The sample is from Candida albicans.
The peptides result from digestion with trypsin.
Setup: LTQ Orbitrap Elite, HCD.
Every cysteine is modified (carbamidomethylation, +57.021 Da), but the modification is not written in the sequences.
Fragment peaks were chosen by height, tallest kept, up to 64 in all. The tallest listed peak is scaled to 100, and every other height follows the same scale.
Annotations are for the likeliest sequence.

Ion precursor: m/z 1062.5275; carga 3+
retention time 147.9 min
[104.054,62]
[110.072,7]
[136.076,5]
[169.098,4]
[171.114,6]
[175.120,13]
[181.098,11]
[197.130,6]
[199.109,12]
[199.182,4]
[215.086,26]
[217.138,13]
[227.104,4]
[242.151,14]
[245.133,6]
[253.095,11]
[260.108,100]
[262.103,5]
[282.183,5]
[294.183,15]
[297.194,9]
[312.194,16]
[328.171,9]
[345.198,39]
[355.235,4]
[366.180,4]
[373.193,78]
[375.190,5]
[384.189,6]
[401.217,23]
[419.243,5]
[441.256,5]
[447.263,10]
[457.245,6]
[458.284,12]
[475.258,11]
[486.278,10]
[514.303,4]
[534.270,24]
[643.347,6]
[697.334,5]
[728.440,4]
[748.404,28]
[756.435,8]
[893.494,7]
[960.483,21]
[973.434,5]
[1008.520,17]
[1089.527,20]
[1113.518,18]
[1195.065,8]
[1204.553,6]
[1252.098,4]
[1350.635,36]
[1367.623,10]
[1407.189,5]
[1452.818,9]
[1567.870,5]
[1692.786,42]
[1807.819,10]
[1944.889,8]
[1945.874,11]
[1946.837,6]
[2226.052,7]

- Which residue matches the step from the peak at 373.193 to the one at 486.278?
  The gap equals 113.085 and corresponds to leucine or isoleucine (L/I), which has a residue mass of 113.084.

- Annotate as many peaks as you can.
  imm M at 104.05 | imm H at 110.07 | imm Y at 136.08 | int. PA at 169.10 | int. PT-CO at 171.11 | y1 at 175.12 | int. PT-H2O at 181.10 | int. PT at 199.11 | int. MI-CO at 217.14 | int. PE at 227.10 | int. MI at 245.13 | int. HD at 253.10 | b3 at 260.11 | int. PAL at 282.18 | int. IPT-H2O at 294.18 | int. IPT at 312.19 | a4 at 345.20 | int. LHD at 366.18 | b4 at 373.19 | y3-NH3 at 384.19 | y3 at 401.22 | int. PALH at 419.24 | a5 at 458.28 | int. PTLY at 475.26 | b5 at 486.28 | y4 at 514.30 | int. PALHD at 534.27 | int. PTLYPA at 643.35 | y6 at 748.40 | y8 at 960.48 | y9 at 1089.53 | y19++ at 1113.52 | y20++ at 1195.07 | y10 at 1204.55 | y11 at 1367.62 | y24++ at 1407.19 | y14 at 1692.79 | y15 at 1807.82 | y16 at 1944.89

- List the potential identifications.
  GAMIIPTLYPALHDPEVYDEPDSFIPER, confident, 99%

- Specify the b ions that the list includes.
  b3, b4 and b5.

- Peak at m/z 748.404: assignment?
  The annotation at m/z 748.404 is y6, which stands for the last 6 residues (SFIPER), charge 1+.

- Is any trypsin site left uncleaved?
  There are none.

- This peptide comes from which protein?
  C-22 sterol desaturase ERG5 (ERG5, G1UB11), residues 408 to 435.